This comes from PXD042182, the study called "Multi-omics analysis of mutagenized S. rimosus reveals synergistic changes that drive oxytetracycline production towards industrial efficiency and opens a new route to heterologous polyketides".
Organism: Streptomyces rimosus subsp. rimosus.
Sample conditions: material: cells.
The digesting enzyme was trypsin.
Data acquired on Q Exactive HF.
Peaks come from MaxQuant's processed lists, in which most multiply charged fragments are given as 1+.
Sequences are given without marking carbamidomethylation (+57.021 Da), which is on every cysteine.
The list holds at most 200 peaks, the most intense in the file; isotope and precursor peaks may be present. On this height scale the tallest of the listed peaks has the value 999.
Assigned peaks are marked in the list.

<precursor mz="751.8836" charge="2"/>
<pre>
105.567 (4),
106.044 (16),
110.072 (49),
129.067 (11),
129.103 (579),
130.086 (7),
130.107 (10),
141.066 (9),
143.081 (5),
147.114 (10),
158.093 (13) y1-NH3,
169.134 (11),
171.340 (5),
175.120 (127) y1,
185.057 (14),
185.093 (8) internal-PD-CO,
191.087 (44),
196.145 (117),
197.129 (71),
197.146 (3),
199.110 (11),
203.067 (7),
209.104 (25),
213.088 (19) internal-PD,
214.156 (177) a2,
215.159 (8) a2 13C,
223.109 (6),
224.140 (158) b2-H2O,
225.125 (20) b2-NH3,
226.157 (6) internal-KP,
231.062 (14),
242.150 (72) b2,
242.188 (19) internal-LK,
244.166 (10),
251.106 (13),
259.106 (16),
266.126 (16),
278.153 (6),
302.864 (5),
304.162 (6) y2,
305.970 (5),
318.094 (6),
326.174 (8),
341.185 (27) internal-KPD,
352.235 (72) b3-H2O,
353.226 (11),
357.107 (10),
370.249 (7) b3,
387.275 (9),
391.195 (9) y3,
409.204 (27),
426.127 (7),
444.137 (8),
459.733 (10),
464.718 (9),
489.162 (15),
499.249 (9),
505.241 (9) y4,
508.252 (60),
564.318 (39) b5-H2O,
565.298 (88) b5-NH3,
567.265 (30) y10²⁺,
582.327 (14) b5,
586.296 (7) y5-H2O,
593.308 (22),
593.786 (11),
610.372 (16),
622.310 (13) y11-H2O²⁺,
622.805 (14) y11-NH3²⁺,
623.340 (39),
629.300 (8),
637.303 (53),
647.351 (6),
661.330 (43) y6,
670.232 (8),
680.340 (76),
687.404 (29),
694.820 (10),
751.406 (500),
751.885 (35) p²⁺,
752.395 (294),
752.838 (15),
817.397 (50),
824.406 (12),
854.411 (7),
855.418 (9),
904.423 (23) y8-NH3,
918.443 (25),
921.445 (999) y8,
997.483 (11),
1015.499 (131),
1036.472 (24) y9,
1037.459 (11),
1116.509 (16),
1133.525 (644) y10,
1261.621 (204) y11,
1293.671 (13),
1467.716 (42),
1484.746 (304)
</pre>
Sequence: QLKPDPYGVNSER
How sure: 0.99
Mass error: +0.1 ppm; Explained intensity: 49%; Protein match: Putative restriction endonuclease domain-containing protein (SRIMR7_21880, A0ABY3Z3B2); Protein's organism: Streptomyces rimosus; Order taken from the database: Q1-L2, P6-Y7, G8-V9